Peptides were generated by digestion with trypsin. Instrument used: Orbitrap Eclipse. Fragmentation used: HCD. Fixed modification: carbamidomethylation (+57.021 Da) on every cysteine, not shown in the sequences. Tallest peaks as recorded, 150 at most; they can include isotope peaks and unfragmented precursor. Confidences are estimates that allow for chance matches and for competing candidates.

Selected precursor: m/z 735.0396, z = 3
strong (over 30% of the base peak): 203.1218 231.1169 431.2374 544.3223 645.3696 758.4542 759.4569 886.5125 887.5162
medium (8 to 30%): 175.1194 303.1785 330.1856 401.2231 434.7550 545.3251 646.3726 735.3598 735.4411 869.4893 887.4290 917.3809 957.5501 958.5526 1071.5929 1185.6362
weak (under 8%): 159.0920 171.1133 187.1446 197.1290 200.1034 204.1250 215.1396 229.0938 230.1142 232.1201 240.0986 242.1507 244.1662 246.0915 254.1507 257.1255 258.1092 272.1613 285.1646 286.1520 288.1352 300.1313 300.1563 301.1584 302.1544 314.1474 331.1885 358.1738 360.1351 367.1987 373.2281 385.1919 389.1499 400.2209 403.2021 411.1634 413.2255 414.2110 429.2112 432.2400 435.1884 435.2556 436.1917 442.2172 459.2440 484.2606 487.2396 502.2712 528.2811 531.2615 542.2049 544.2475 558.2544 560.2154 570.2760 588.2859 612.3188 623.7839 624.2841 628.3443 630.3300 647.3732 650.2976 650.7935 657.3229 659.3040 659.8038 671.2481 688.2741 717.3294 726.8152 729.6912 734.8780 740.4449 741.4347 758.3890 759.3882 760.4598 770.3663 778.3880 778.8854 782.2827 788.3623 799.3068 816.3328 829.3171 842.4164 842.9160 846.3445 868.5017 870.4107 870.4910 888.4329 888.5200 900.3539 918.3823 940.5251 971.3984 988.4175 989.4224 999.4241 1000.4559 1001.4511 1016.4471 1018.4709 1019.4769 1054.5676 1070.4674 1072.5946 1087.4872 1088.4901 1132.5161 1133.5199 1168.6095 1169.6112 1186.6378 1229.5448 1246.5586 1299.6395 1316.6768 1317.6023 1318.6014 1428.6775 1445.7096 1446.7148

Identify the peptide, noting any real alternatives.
{"VMVATQQEMNNAQLTLQQR": 0.99}

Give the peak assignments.
645.3696,y5+
758.4542,y6+
886.5125,y7+
231.1169,b2+
203.1218,a2+
544.3223,y4+
431.2374,y3+
887.5162,y7+ 13C
759.4569,y6+ 13C
646.3726,y5+ 13C
330.1856,b3+
957.5501,y8+
303.1785,y2+
401.2231,b4+
869.4893,y7-NH3+
175.1194,y1+
958.5526,y8+ 13C
1071.5929,y9+
1185.6362,y10+
887.4290,b8+
434.7550,y7-H2O++
545.3251,y4+ 13C
630.3300,b6+
758.3890,b7+
1186.6378,y10+ 13C
1018.4709,b9+
484.2606,b5-H2O+
1317.6023,b12+
1316.6768,y11+
868.5017,y7-H2O+
612.3188,b6-H2O+
888.5200,y7+ 13C2
171.1133,int VA
502.2712,b5+
888.4329,b8+ 13C
1072.5946,y9+ 13C
1168.6095,y10-NH3+
302.1544,int MVA
432.2400,y3+ 13C
1132.5161,b10+
760.4598,y6+ 13C2
232.1201,b2+ 13C
229.0938,int NN
230.1142,int TQ
200.1034,int AQ
1318.6014,b12+ 13C
300.1313,int NNA
940.5251,y8-NH3+
628.3443,y5-NH3+
435.2556,y7-H2O++ 13C
258.1092,int QE
740.4449,y6-H2O+
870.4910,y7-NH3+ 13C
414.2110,y3-NH3+
331.1885,b3+ 13C
1445.7096,y12+
647.3732,y5+ 13C2
373.2281,a4+
842.4164,y14-H2O++
403.2021,int MVAT
413.2255,y3-H2O+
1054.5676,y9-NH3+
741.4347,y6-NH3+
215.1396,int LT
240.0986,int QE-H2O
286.1520,y2-NH3+
204.1250,a2+ 13C
187.1446,int LT-CO
254.1507,int VAT-H2O
257.1255,int QQ
1446.7148,y12+ 13C
842.9160,y14-H2O++ 13C
1000.4559,b9-H2O+
358.1738,int TQQ
1246.5586,b11+
1133.5199,b10+ 13C
1169.6112,y10-NH3+ 13C
778.8854,y13-NH3++
246.0915,int MN
759.3882,b7+ 13C
272.1613,int VAT
1019.4769,b9+ 13C
429.2112,int ATQQ
242.1507,int QL
1001.4511,b9-H2O+ 13C
1299.6395,y11-NH3+
778.3880,y13-H2O++
360.1351,int MNN
400.2209,int VATQ
870.4107,b8-NH3+
197.1290,int LT-H2O
389.1499,int QEM
314.1474,int NAQ

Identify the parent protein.
NADH dehydrogenase [ubiquinone] 1 beta subcomplex subunit 7 (Ndufb7, G3HD23), residues 38 to 56.